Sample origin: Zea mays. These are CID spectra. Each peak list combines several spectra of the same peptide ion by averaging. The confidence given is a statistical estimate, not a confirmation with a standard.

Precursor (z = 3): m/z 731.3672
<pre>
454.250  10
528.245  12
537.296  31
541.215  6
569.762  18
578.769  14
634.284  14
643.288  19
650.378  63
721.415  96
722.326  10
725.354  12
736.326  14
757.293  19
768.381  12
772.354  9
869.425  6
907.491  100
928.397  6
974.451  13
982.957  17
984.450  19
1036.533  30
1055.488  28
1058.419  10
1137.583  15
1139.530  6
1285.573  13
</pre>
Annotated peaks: 454.250 [y7++], 528.245 [b11++], 537.296 [y4], 541.215 [PGEAGE internal], 569.762 [b12-H2O++], 578.769 [b12++], 634.284 [b13-H2O++], 643.288 [b13++], 650.378 [y5], 721.415 [y6], 725.354 [parent-H2O+++], 736.326 [b14++], 768.381 [b8], 869.425 [b9], 907.491 [y7], 982.957 [y18++], 984.450 [b10], 1036.533 [y8], 1055.488 [b11], 1137.583 [y9], 1285.573 [b13]
Plausible peptides:
#1 VKPGEAGETDATEWALNYIK (confident)
Monoisotopic mass: 2191.0797 Da
Order taken from the database: V1-K2, P3-E8, N17-K20